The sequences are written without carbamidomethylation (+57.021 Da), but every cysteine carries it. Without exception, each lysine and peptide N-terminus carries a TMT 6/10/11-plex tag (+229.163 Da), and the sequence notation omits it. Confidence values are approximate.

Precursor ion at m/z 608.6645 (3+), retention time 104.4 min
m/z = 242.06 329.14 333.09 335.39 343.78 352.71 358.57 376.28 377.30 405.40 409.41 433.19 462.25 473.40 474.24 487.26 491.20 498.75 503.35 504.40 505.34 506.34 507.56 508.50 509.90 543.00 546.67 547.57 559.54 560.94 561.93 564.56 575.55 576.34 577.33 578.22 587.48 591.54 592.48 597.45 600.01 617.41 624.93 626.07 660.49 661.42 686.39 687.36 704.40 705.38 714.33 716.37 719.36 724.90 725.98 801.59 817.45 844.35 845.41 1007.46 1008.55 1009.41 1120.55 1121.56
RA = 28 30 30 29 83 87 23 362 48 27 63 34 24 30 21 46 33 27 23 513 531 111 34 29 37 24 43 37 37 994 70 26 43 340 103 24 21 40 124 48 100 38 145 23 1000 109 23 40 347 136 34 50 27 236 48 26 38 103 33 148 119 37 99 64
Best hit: EEEVQYIQAEK (99%)
PTMs: only the fixed ones
Theoretical neutral mass: 1822.9718 Da
Cleavages seen: 8 of 10
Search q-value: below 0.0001
Protein's organism: Homo sapiens
Neutral mass: 1822.972 Da
Peak labels:
352.71: y4 2+
376.28: y1
377.30: y1 isotope
409.41: y5 2+
487.26: y2-H2O
504.40: b6 2+
505.34: y2
506.34: y2 isotope
560.94: b7 2+
576.34: y3
577.33: y3 isotope
617.41: b3
624.93: b8 2+
660.49: b9 2+
686.39: y4-H2O
687.36: y4-NH3
704.40: y4
705.38: y4 isotope
716.37: b4
817.45: y5
844.35: b5
845.41: b5 isotope
1007.46: b6
1008.55: b6 isotope
1120.55: b7
1121.56: b7 isotope

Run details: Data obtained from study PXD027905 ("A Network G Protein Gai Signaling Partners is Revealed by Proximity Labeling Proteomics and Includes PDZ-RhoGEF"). The sample is from Homo sapiens. Proteins were digested with trypsin. Instrument used: Orbitrap Fusion. Fragmentation used: CID. MS2 resolution: low (0.5 m/z tolerance).